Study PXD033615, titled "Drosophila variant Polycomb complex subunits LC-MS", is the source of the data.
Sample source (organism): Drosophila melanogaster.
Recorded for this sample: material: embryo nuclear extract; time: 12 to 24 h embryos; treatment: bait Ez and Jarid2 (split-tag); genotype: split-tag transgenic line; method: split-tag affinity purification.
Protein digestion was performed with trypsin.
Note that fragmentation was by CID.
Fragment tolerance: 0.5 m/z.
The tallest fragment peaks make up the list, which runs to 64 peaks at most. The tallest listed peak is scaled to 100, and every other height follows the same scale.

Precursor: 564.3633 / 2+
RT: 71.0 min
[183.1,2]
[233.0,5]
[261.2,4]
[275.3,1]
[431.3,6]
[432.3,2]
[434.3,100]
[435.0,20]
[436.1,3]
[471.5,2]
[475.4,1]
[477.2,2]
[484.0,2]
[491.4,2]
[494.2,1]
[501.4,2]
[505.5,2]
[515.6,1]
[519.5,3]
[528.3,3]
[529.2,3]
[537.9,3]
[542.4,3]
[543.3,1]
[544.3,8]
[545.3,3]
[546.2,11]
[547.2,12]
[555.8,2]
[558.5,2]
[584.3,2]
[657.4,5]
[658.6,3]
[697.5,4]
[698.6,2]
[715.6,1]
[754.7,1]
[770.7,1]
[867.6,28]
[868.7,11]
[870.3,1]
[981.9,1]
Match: FLPILLGVGAK (very high, 99%)
PTMs: none | Matched intensity: 67% | Backbone bonds with an ion: 4 of 10 | Protein match: LD17368p (Osi6, Q9XZ15) | Position in protein: 184-194 | Taxon: Drosophila melanogaster | Measured neutral mass: 1126.712 Da
Marked peaks:
[183.1,2] (n/a)
[233.0,5] (a2)
[261.2,4] (b2)
[275.3,1] (n/a)
[431.3,6] (y5)
[432.3,2] (y5 M+1)
[434.3,100] (y9 2+)
[435.0,20] (n/a)
[436.1,3] (n/a)
[471.5,2] (n/a)
[475.4,1] (n/a)
[477.2,2] (n/a)
[484.0,2] (n/a)
[491.4,2] (n/a)
[494.2,1] (n/a)
[501.4,2] (n/a)
[505.5,2] (n/a)
[515.6,1] (n/a)
[519.5,3] (n/a)
[528.3,3] (n/a)
[529.2,3] (n/a)
[537.9,3] (n/a)
[542.4,3] (n/a)
[543.3,1] (n/a)
[544.3,8] (y6)
[545.3,3] (y6 M+1)
[546.2,11] (n/a)
[547.2,12] (n/a)
[555.8,2] (n/a)
[558.5,2] (n/a)
[584.3,2] (n/a)
[657.4,5] (y7)
[658.6,3] (y7 M+1)
[697.5,4] (b6)
[698.6,2] (b6 M+1)
[715.6,1] (n/a)
[754.7,1] (n/a)
[770.7,1] (n/a)
[867.6,28] (y9)
[868.7,11] (y9 M+1)
[870.3,1] (n/a)
[981.9,1] (n/a)